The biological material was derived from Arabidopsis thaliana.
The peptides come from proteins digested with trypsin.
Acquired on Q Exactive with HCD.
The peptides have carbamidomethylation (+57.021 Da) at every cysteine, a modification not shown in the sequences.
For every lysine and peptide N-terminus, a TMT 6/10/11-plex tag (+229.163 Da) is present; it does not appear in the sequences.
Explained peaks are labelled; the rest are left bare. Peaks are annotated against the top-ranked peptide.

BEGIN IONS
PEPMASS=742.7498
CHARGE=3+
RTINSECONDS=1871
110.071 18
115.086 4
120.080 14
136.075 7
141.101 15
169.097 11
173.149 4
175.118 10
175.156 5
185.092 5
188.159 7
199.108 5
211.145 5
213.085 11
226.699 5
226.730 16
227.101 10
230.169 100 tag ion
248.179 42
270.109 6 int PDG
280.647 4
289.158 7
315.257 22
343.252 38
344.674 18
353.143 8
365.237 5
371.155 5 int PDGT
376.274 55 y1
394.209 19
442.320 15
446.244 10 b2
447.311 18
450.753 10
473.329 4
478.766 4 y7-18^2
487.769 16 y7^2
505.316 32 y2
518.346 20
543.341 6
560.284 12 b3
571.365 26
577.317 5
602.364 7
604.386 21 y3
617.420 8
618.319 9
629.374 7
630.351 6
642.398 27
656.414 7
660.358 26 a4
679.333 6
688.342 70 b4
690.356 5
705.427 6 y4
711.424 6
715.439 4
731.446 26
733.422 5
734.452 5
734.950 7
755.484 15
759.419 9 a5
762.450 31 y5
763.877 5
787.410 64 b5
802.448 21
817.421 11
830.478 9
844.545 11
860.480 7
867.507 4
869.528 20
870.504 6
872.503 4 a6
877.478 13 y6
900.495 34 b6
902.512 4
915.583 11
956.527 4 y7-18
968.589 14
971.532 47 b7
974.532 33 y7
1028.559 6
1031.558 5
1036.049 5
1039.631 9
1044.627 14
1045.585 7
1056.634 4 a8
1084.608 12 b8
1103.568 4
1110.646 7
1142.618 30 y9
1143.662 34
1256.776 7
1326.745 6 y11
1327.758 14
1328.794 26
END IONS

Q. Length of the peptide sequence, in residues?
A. 17 residues long.

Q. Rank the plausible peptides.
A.
- TN(+0.98)NQVLALPAPDGTVEK	90%
- TNN(+0.98)QVLALPAPDGTVEK	10%
These differ only in where the modification sits.

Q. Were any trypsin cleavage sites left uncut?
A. No missed cleavages.

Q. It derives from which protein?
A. Putative clathrin assembly protein At2g25430 (At2g25430, Q8LF20), residues 554 to 570 (other genes whose proteins hold it: 3).

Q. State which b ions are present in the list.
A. b2, b3, b4, b5, b6, b7 and b8.